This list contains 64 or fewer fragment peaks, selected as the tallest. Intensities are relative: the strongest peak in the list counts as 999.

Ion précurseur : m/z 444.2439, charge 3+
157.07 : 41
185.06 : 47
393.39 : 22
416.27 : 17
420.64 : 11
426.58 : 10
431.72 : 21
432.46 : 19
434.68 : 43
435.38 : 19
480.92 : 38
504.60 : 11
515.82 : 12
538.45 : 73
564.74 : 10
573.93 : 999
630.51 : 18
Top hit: ALADEGSEIKLGK (prob. 99%)
Formula: C57H99N15O21 | Calculated monoisotopic mass: 1329.7140 Da | Explained intensity: 88% | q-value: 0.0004
Fragment ions:
  573.93 y11++
  538.45 y10++
  185.06 b2
  434.68 b9-H2O++
  157.07 a2
  480.92 y9++

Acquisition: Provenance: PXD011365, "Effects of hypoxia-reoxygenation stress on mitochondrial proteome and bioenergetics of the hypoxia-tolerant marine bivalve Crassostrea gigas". Species: Magallana gigas. Conditions of this sample: material: gill mitochondria. Cleavage enzyme: trypsin. Fragmentation by CID. Expect fragment mass errors of up to 0.5 m/z.